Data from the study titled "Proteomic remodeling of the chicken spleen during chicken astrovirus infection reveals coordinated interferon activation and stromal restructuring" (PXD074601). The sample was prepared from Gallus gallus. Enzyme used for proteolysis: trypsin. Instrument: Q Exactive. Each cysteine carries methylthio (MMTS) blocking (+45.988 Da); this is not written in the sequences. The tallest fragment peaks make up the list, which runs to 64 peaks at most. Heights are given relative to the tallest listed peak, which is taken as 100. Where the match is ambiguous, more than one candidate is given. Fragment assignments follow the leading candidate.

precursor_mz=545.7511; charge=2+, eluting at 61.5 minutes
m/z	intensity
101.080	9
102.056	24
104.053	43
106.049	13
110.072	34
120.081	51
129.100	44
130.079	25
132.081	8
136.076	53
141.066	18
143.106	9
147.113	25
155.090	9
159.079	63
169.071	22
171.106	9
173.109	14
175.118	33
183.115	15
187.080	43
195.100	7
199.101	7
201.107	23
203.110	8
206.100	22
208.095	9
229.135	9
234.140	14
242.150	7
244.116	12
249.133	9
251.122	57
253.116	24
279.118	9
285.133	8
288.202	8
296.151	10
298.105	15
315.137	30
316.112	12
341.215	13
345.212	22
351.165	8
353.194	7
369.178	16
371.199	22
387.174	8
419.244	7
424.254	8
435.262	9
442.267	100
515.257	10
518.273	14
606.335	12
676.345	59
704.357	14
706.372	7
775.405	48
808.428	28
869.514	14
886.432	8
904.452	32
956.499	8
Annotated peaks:
147.11  y1
234.14  y2
371.20  y3
518.27  y4
704.36  y5
316.11  b3
353.19  y3-H2O
251.12  y4-NH3 2+
886.43  y7-H2O
298.11  b3-H2O
159.08  a2
102.06  imm E
110.07  imm H
120.08  imm F
Top hit: DAEAWFHSK
Chance of being right: 0.99
Mods: none | Precursor error: -0.3 ppm | Cleavages seen: 6 of 8